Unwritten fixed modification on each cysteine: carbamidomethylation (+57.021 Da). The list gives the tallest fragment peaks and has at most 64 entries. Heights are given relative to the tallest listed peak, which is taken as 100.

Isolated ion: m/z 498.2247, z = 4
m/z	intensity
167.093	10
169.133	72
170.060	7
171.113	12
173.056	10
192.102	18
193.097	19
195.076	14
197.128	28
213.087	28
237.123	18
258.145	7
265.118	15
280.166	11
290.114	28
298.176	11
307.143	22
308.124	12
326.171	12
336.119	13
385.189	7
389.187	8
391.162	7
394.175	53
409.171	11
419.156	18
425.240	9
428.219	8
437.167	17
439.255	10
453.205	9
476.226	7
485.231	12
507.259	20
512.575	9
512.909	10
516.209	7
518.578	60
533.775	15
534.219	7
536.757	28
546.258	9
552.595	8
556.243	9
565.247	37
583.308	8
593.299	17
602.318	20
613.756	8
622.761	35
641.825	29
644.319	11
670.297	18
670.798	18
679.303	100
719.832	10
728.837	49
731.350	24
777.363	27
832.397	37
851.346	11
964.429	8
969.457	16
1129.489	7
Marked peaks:
  169.133 internal PV-CO
  173.056 b2
  197.128 internal PV
  237.123 internal YT-CO
  265.118 internal YT
  280.166 internal TPV-H2O
  290.114 y2-NH3
  298.176 internal TPV
  307.143 y2
  308.124 a3
  336.119 b3
  394.175 y3
  409.171 a4
  419.156 b4-H2O
  425.240 internal PVLD
  437.167 b4
  453.205 y11^3
  476.226 y8-H2O^2
  485.231 y8^2
  507.259 y4
  516.209 b5-H2O
  518.578 y13^3
  534.219 b5
  556.243 y9-H2O^2
  565.247 y9^2
  613.756 y10-H2O^2
  622.761 y10^2
  644.319 y5
  670.297 y11-H2O^2
  670.798 y11-H2O^2 M+1
  679.303 y11^2
  719.832 y12-H2O^2
  728.837 y12^2
  731.350 y6
  777.363 y13^2
  832.397 y7
  969.457 y8
  1129.489 y9
Putative IDs:
* N(+0.98)GYTPVLDCHTSHISCK: almost certain, 99%
Mods: deamidation on N1
Formula: C83H128N24O29S2
Calculated mass: 1988.8720 Da
Error: -1.2 ppm
Bonds covered: 14 of 16
Order not fixed by the main ion series: N1-G2, C16-K17

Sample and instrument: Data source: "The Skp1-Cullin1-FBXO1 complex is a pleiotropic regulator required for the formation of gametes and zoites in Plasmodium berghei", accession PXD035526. In terms of species, the sample is from Plasmodium berghei anka. The study examines the role of the SKP1/Cullin1/FBXO1 E3 ubiquitin ligase complex across Plasmodium berghei development. These runs are anti-HA co-immunoprecipitations of HA-tagged complex components (for example RBX1, SKP1, FBXO1, FBXL2, CDPK1) from purified gametocytes or ookinetes, compared with untagged wild-type controls, to identify interacting proteins.